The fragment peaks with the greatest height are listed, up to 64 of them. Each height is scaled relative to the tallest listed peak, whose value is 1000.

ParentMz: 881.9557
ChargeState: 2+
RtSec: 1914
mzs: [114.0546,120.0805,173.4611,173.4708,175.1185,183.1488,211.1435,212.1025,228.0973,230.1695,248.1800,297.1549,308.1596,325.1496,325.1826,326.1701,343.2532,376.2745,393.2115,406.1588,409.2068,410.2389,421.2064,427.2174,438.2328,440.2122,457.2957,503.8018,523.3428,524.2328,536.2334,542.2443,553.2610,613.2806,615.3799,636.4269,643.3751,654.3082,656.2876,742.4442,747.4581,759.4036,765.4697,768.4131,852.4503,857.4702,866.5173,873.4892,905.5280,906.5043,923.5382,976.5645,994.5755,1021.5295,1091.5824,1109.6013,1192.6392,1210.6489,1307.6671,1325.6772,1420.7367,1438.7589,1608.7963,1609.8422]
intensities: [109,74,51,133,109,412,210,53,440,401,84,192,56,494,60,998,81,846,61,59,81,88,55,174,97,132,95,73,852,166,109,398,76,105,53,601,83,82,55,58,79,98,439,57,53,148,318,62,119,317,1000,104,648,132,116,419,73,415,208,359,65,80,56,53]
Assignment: (ac)-ANPLDTDAGTELFK(tmt) (secure, 99%)
Mods: acetylation on the N-terminus and a TMT 6/10/11-plex tag on K14
Precursor mass error: -1.1 ppm
Matched intensity: 86%
Protein match: Putative vesicle transport V-snare protein (CTHT_0060490, G0SF19)
Location: 2-15
Species: Chaetomium thermophilum
Precursor neutral mass: 1761.897 Da
Peaks accounted for: {"b1": 114.0546, "imm F": 120.0805, "internal PL-CO": 183.1488, "internal PL": 211.1435, "internal NP": 212.1025, "b2": 228.0973, "tag ion": 230.1695, "a3": 297.1549, "b3": 325.1496, "internal PLD": 326.1701, "y1": 376.2745, "a4": 410.2389, "b4-NH3": 421.2064, "internal PLDT": 427.2174, "b4": 438.2328, "internal NPLD": 440.2122, "y2": 523.3428, "b5-NH3": 536.2334, "internal PLDTD": 542.2443, "b5": 553.2610, "internal PLDTDA": 613.2806, "y3": 636.4269, "b6": 654.3082, "y4-H2O": 747.4581, "y12-H2O++": 759.4036, "y4": 765.4697, "y12++": 768.4131, "y5": 866.5173, "y6-H2O": 905.5280, "y6-NH3": 906.5043, "y6": 923.5382, "y7-H2O": 976.5645, "y7": 994.5755, "y8-H2O": 1091.5824, "y8": 1109.6013, "y9-H2O": 1192.6392, "y9": 1210.6489, "y10-H2O": 1307.6671, "y10": 1325.6772, "y11-H2O": 1420.7367, "y11": 1438.7589}

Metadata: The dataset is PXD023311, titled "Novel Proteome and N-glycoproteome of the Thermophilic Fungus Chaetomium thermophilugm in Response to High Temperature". Derived from Thermochaetoides thermophila. Sample conditions: strain: CGMCC 3.17990; material: mycelium; medium: CCM medium; time: 3 days growth; temperature: 30, 50 and 55 °C mixed in one TMT set; fraction: 5. Digestion was done with trypsin. Mass spectrometer Q Exactive Plus, fragmentation HCD.